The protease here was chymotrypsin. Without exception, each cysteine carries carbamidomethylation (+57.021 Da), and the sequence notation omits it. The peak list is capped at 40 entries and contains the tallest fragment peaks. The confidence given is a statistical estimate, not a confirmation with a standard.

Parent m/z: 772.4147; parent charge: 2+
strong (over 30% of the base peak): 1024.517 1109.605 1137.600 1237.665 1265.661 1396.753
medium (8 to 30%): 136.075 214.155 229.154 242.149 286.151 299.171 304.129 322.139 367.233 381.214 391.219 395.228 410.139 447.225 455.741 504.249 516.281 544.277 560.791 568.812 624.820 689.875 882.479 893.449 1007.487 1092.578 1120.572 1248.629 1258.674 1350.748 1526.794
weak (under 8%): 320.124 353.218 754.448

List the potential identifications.
RERPIEENIQLF, 99%

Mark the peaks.
1258.674: y10; 286.151: b2; 391.219: b6++; 455.741: b7++; 1024.517: b8; 1137.600: b9; 1265.661: b10; 689.875: b11++; 893.449: b7-NH3; 447.225: b7-NH3++; 1007.487: b8-NH3; 504.249: b8-NH3++; 1120.572: b9-NH3; 560.791: b9-NH3++; 1248.629: b10-NH3; 624.820: b10-NH3++; 1109.605: a9; 1237.665: a10; 214.155: IQ-CO internal; 242.149: IQ internal

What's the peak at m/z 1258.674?
Assignment for m/z 1258.674: y10, i.e. the last 10 residues (RPIEENIQLF), charge 1+.

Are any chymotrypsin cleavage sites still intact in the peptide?
The missed-cleavage count is 1, with no cut after L11.

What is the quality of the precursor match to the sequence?
With a calculated m/z of 772.4150, the error comes to -0.4 ppm.

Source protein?
Probable glutamine--tRNA ligase (qars-1, O62431), residues 382 to 393.